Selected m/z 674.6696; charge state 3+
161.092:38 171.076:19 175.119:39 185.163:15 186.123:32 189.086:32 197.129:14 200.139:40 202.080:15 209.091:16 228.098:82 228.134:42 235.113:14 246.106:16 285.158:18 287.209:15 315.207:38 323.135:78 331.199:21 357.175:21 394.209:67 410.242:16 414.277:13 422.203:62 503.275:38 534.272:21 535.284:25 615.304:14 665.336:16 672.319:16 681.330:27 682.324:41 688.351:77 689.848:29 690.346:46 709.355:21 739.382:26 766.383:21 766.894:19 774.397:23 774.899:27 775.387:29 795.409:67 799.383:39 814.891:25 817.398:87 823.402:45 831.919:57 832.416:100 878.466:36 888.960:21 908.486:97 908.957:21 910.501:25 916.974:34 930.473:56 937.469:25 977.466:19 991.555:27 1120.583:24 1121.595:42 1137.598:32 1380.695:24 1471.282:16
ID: unidentified
Precursor neutral mass: 2020.987 Da

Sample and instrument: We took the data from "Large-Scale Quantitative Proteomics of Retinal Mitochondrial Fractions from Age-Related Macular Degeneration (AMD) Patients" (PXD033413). Source species: Homo sapiens. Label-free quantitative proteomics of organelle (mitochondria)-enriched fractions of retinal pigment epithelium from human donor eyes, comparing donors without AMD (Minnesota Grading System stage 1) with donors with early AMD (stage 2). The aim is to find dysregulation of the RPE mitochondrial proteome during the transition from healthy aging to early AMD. Experimental condition: material: retinal pigment epithelium, organelle-enriched fraction; clinical group: no AMD (Minnesota Grading System stage 1). The protease used was trypsin. The peptides were measured on Orbitrap Fusion Lumos.